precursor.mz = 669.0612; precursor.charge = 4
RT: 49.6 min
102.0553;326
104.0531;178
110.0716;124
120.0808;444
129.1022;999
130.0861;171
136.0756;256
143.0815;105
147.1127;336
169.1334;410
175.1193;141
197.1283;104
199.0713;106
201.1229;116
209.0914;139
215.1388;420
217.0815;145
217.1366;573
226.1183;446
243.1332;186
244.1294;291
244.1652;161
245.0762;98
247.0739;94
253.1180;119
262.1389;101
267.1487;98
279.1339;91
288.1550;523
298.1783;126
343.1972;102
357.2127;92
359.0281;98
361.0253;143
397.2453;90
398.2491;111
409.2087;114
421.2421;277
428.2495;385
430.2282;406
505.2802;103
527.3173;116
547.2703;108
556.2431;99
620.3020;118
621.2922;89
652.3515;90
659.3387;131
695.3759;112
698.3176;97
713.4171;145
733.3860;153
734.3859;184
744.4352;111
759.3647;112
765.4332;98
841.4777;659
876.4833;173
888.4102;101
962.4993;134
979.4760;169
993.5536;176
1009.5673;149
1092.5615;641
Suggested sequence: KWSLEDESEEDDSNPAPPLDSGKK (prob. 0.90)
Molecular formula: C113H173N29O46
Calculated monoisotopic mass: 2672.2089 Da
Backbone bonds with an ion: 5 of 23
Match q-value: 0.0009
Order not fixed by the main ion series: K1-D6, S8-N14, P15-A16, P17-K23
Marked peaks:
102.0553 → E immonium
129.1022 → y1-H2O
130.0861 → y1-NH3
147.1127 → y1
421.2421 → y8^2+
759.3647 → b6
841.4777 → y8
888.4102 → b7
1009.5673 → y10

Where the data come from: Species: Drosophila melanogaster. Digestion protease: trypsin. The instrument was Q Exactive, and the fragmentation method was HCD.